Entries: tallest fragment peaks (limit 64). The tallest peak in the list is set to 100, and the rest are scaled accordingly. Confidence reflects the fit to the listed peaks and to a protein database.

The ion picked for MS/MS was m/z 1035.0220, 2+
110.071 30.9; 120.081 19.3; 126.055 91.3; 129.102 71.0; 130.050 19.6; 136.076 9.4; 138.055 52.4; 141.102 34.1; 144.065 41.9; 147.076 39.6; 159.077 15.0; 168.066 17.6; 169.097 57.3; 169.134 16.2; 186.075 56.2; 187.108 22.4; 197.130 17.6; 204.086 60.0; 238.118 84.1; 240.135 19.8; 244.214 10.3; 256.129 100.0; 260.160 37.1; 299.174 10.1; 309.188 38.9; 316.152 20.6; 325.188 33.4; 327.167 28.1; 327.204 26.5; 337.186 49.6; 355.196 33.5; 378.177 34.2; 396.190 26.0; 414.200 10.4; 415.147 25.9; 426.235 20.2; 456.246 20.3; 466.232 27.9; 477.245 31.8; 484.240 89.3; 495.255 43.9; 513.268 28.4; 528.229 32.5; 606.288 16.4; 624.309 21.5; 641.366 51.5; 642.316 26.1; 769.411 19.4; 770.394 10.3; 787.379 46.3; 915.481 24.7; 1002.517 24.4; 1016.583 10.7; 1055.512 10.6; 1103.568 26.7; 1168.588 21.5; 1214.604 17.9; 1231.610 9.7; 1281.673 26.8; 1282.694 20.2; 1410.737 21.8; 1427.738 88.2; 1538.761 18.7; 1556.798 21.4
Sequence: SAPASVEPVQTSKPSDDLLQ, 99%
PTMs: none | Calculated monoisotopic mass: 2068.0324 Da | Share of listed intensity explained: 54% | Backbone bonds with an ion: 13 of 19 | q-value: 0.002
Peaks accounted for: 130.050 y1-NH3, 147.076 y1, 159.077 b2, 238.118 b3-H2O, 240.135 int. APA, 256.129 b3, 260.160 y2, 299.174 a4, 316.152 int. SVE, 325.188 int. PVQ, 327.167 b4, 355.196 int. PASV, 396.190 b5-H2O, 414.200 b5, 415.147 int. PSDD, 426.235 int. PVQT, 484.240 int. PASVE, 495.255 b6-H2O, 513.268 b6, 528.229 int. PSDDL, 624.309 b7-H2O, 641.366 int. PVQTSK, 642.316 b7, 770.394 y14-NH3^2+, 787.379 y7, 915.481 y8, 1002.517 y9, 1103.568 y10, 1214.604 y11-NH3, 1231.610 y11, 1410.737 y13-NH3, 1427.738 y13, 1538.761 y14-H2O, 1556.798 y14

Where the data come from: Sample organism: Diaphorina citri. Enzyme field: none; sample not digested. Data were collected on Orbitrap Fusion Lumos.